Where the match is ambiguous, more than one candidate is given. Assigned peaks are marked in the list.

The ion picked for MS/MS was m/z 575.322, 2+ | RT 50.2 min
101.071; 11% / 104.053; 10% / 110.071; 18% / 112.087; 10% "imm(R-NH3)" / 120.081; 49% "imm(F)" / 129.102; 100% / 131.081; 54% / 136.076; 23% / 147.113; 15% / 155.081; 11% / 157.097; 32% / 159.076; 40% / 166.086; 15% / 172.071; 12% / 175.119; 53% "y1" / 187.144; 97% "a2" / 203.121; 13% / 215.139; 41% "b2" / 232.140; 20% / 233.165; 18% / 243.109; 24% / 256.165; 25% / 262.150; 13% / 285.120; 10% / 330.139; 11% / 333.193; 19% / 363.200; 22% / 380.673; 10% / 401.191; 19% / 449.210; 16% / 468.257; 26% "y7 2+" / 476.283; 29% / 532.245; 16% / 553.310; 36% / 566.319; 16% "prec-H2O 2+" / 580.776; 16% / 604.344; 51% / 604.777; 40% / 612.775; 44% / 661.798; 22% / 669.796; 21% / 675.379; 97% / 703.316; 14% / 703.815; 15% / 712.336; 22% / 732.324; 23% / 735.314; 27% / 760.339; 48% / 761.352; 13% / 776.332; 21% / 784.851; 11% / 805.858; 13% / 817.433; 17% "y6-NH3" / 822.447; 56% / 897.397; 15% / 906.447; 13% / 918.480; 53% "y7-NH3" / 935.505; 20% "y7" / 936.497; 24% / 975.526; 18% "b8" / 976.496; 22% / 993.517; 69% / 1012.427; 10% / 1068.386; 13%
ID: TITFNELRR (prob. 65%)
Apparently also in the isolation window: SAGNFAQLTSR, charge 2, m/z 576.29; its peaks: b2 159.076, y2 262.150, b4 330.139, y3 363.200, y4 476.283, y5 604.344, y6 675.379, y7 822.447, y9 993.517

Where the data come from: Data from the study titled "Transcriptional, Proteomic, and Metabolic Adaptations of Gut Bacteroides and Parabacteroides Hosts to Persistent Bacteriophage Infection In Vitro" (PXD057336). Digestion: trypsin. The mass spectrometer used was Orbitrap Exploris 480, with HCD as the fragmentation method.